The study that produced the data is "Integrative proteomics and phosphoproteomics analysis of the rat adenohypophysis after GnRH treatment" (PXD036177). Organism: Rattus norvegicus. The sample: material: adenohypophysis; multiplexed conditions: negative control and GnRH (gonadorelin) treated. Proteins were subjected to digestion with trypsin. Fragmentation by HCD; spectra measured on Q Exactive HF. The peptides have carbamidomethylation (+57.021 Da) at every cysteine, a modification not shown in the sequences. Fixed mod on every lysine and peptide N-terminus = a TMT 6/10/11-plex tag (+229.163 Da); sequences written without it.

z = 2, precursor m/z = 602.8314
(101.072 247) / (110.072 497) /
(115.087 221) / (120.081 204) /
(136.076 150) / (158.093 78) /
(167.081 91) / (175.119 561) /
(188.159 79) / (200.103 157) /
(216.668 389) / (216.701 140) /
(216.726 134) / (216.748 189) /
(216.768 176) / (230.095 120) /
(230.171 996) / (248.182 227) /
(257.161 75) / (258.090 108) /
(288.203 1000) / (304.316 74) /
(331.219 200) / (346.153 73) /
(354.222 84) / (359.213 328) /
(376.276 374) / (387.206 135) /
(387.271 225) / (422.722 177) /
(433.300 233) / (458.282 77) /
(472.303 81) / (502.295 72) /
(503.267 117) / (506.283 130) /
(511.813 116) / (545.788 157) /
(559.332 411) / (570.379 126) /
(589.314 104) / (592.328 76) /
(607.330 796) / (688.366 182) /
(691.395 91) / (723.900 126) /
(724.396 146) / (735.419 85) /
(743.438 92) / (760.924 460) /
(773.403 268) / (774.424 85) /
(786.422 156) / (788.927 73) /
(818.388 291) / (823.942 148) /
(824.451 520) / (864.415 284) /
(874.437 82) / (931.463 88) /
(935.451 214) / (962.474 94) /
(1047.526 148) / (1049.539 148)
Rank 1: TGWEDLVR
Confidence: 90%
Chemical formula: C51[13C]4H86N13[15N]O16 | Monoisotopic mass: 1203.6451 Da | Precursor mass error: +2.6 ppm | Explained intensity: 19% | Cleavages seen: 5 of 7 | Observed mass: 1203.648 Da
Assignments: y1 at 175.119, y3 at 387.271, y4 at 502.295, y7 at 874.437, b1 at 331.219, b5 at 818.388, b6 at 931.463, y1-NH3 at 158.093, y2-NH3 at 257.161, tag ion at 230.171